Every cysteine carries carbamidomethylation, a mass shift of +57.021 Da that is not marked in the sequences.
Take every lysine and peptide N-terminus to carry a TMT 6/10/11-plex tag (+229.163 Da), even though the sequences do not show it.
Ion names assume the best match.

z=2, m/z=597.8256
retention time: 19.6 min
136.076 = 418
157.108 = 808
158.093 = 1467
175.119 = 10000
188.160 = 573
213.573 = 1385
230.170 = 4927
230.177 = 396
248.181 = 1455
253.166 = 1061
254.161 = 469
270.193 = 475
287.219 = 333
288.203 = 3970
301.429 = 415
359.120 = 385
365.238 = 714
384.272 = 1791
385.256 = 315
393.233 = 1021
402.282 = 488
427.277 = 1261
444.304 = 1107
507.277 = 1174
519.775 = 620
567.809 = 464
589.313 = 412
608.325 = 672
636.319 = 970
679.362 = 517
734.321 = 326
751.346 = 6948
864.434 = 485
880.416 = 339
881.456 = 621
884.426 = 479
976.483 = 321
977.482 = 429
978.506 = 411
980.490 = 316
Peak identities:
y1+ +R: 175.119
y3+ +IR: 444.304
b1+ +Y: 393.233
b2+ +N: 507.277
b3+ +E: 636.319
b4+ +D: 751.346
b5+ +I: 864.434
y1-H2O+: 157.108
y1-NH3+: 158.093
y3-NH3+: 427.277
b4-NH3+: 734.321
a1+: 365.238
a3+: 608.325
precursor-NH3++: 589.313
int IR: 270.193
int NED: 359.120
immonium Y: 136.076
cleaved tag: 230.170
Leading candidate: YNEDIRR
Certainty: very likely, 95%
Mods: only the fixed ones; Elemental formula: C48[13C]4H84N15[15N]O16; Calculated mass: 1193.6356 Da; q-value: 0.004; Species: Mus musculus; Neutral mass: 1193.637 Da

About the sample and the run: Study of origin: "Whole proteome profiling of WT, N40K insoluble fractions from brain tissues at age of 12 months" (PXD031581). Taxonomy: Mus musculus. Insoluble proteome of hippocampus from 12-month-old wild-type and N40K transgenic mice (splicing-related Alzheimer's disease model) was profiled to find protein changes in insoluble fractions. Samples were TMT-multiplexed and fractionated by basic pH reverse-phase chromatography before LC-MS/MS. Digest: trypsin. Tandem mass spectra were obtained on Q Exactive HF by means of HCD fragmentation.